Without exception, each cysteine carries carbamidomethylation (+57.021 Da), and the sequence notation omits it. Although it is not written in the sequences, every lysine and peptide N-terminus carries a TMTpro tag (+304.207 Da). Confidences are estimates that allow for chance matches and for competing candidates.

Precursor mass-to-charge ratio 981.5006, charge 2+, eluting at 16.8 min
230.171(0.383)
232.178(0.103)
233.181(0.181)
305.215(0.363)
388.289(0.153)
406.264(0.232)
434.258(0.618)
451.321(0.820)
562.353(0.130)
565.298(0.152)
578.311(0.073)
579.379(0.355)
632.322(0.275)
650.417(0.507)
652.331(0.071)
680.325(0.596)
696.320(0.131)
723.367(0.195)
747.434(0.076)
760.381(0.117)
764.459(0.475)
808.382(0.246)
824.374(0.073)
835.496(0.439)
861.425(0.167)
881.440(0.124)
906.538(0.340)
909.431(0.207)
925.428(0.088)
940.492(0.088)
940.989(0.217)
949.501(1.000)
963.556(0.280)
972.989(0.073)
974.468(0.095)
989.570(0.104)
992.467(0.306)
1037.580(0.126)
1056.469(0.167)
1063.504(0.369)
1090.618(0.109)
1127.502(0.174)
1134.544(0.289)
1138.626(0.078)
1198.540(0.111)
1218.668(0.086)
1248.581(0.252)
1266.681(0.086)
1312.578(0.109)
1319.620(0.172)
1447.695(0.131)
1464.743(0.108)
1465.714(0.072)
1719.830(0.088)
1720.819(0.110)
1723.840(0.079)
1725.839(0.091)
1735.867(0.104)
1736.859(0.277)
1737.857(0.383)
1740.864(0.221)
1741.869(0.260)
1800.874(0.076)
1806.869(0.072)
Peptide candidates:
#1 EM(+15.99)DQTMAANAQK [medium]
#2 EMDQTM(+15.99)AANAQK [very low]
Too few site-determining ions to place the modification firmly.
Peak annotations for the first candidate:
y1: 451.321
y2: 579.379
y3: 650.417
y4: 764.459
y5: 835.496
y6: 906.538
y7: 1037.580
y8: 1138.626
y9: 1266.681
b1: 434.258
b3: 696.320
b4: 824.374
b5: 925.428
b6: 1056.469
b7: 1127.502
b8: 1198.540
b9: 1312.578
y2-NH3: 562.353
y4-NH3: 747.434
y11-CH4SO: 1464.743
b3-CH4SO: 632.322
b4-CH4SO: 760.381
b5-CH4SO: 861.425
b6-CH4SO: 992.467
b7-CH4SO: 1063.504
b8-CH4SO: 1134.544
b9-CH4SO: 1248.581
b10-CH4SO: 1319.620
a1: 406.264
precursor-CH4SO^2: 949.501
precursor-NH3^2: 972.989
cleaved tag: 305.215

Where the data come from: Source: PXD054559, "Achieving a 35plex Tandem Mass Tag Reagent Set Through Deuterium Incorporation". Species sampled: Homo sapiens. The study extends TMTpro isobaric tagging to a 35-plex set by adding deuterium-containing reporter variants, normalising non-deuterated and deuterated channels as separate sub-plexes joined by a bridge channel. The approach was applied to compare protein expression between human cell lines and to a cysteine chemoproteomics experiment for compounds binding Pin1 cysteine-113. Experimental condition: material: cells. enzyme=trypsin. The fragmentation method was HCD.